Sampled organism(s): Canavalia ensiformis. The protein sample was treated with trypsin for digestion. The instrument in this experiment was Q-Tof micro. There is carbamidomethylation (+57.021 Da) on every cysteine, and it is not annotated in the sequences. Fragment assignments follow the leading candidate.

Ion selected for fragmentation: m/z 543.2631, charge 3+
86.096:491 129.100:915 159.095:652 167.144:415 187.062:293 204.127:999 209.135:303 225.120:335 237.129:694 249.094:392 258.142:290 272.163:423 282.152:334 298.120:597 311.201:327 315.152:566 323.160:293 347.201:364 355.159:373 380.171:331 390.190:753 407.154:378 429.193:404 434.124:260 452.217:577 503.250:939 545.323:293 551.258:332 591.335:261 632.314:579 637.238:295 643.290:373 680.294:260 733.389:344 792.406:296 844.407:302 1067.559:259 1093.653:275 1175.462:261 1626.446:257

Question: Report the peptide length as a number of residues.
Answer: Peptide length = 14 residues.

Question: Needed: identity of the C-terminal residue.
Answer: The residue is lysine (K).

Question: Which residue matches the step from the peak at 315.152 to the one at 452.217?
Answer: With a residue mass of 137.059, histidine (H) matches the gap of 137.065.

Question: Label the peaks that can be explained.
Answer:
204.127  y2
390.190  y4
632.314  y6
733.389  y7
315.152  b2
452.217  b3
551.258  b4
129.100  y1-H2O
298.120  b2-NH3
159.095  a1
429.193  EIGE internal
86.096  imm(L/I)

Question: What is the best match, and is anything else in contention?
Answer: WQHVKDTTEIGEGK
Estimated confidence: 0.99
Alternative assignments: -

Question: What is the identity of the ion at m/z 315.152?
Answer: That peak, m/z 315.152, is b2: the first 2 residues (WQ), charge 1+.